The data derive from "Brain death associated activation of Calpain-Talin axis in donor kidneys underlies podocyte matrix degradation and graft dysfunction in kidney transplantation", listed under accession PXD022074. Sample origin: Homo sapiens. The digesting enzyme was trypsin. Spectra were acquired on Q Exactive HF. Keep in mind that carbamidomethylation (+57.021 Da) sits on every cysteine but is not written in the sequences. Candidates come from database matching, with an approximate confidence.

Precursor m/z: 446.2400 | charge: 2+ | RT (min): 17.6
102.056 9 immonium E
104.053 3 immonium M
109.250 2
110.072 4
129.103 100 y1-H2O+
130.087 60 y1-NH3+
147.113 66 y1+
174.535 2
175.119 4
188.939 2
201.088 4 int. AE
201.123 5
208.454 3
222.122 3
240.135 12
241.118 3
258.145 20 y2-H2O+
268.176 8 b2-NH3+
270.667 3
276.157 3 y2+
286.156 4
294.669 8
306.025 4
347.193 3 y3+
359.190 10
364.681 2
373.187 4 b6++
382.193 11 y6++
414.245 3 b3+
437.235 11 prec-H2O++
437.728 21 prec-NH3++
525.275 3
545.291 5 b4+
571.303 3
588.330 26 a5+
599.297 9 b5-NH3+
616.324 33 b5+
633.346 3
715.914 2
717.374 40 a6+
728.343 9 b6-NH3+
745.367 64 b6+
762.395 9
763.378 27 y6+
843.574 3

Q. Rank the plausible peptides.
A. KREMAEK, 99%